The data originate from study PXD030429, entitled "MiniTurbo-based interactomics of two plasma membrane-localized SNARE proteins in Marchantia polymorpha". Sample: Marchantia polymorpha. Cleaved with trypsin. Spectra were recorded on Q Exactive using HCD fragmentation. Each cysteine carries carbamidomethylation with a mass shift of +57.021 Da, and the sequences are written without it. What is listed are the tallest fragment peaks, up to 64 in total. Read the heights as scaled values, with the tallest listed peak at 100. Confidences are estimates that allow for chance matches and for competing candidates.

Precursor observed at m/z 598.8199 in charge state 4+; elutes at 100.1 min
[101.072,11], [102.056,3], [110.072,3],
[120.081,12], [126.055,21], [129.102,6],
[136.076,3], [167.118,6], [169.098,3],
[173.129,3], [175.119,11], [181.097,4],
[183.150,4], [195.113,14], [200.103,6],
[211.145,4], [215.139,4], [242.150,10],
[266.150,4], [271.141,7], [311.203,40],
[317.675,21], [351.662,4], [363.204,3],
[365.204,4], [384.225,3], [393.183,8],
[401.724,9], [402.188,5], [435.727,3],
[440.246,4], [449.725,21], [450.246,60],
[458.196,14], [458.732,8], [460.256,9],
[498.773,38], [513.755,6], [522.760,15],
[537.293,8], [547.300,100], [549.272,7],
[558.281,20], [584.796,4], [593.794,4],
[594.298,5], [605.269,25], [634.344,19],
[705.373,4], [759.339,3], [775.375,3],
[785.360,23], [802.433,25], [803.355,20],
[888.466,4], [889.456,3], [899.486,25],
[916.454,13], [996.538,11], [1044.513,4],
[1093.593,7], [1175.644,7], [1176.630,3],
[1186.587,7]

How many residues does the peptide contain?
Residues: 22.

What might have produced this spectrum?
RGEDFPTLQAALPPPPAPPQHR, 0.99

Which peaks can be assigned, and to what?
175.119 y1; 537.293 y4; 634.344 y5; 317.675 y5++; 802.433 y7; 401.724 y7++; 899.486 y8; 450.246 y8++; 996.538 y9; 498.773 y9++; 1093.593 y10; 547.300 y10++; 365.204 y10+++; 458.196 b4; 605.269 b5; 351.662 b6++; 402.188 b7++; 916.454 b8; 458.732 b8++; 1044.513 b9; 522.760 b9++; 558.281 b10++; 1186.587 b11; 593.794 b11++; 785.360 b7-H2O; 393.183 b7-H2O++; 449.725 b8-H2O++; 513.755 b9-H2O++; 549.272 b10-H2O++; 584.796 b11-H2O++; 167.118 internal-PP-CO; 169.098 internal-PA; 183.150 internal-LP-CO; 195.113 internal-PP; 200.103 internal-QA; 211.145 internal-LP; 215.139 internal-TL; 242.150 internal-LQ; 266.150 internal-PPA; 271.141 internal-QAA; 363.204 internal-PPPA; 384.225 internal-LQAA; 460.256 internal-PPPPA; 101.072 imm Q; 102.056 imm E; 110.072 imm H; 120.081 imm F; 594.298 b11++ M+1

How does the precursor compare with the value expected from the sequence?
Error in ppm: +2.4 (calculated m/z 598.8185).

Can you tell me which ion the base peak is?
At m/z 547.300: y10++, corresponding to the last 10 residues (PPPPAPPQHR), charge 2+.

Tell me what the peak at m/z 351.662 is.
m/z: 351.662 | Ion: b6++ | Description: the first 6 residues (RGEDFP), charge 2+